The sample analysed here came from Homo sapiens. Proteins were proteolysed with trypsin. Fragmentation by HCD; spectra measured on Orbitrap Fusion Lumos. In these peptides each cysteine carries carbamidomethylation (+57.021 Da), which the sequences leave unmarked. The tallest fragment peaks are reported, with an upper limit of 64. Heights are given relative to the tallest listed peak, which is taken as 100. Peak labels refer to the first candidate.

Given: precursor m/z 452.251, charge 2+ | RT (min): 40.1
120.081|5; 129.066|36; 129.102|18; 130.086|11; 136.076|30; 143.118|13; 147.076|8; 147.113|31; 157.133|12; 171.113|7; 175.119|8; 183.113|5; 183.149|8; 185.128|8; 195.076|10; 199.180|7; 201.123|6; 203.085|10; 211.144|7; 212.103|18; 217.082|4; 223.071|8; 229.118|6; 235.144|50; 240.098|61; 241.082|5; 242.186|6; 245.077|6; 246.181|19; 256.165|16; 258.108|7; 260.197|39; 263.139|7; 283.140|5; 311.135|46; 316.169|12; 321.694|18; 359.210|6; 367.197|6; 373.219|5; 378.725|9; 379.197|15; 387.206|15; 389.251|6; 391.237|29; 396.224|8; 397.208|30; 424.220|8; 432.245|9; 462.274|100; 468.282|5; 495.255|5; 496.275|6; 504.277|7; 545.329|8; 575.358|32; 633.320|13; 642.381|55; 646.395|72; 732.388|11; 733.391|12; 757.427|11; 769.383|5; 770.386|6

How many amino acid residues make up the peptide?
8 residues in total.

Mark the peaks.
129.10 -> y1-H2O+, 130.09 -> y1-NH3+, 147.11 -> y1+, 157.13 -> internal AI-CO, 185.13 -> internal AI, 203.09 -> internal AM, 240.10 -> b2-H2O+, 241.08 -> b2-NH3+, 242.19 -> y2-H2O+, 256.17 -> internal AIA, 258.11 -> b2+, 260.20 -> y2+, 311.14 -> b3-H2O+, 316.17 -> internal IAM, 387.21 -> internal AIAM, 391.24 -> y3+, 424.22 -> b4-H2O+, 462.27 -> y4+, 495.26 -> b5-H2O+, 575.36 -> y5+, 646.40 -> y6+, 757.43 -> y7-NH3+

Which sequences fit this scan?
EQAIAMLK
Confidence: 0.99

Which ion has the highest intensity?
m/z 462.274 is identified as y4+, representing the last 4 residues (AMLK), charge 1+.

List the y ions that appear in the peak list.
y1, y2, y3, y4, y5 and y6.

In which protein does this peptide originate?
Tensin-3 (TNS3, Q68CZ2), residues 1180 to 1187.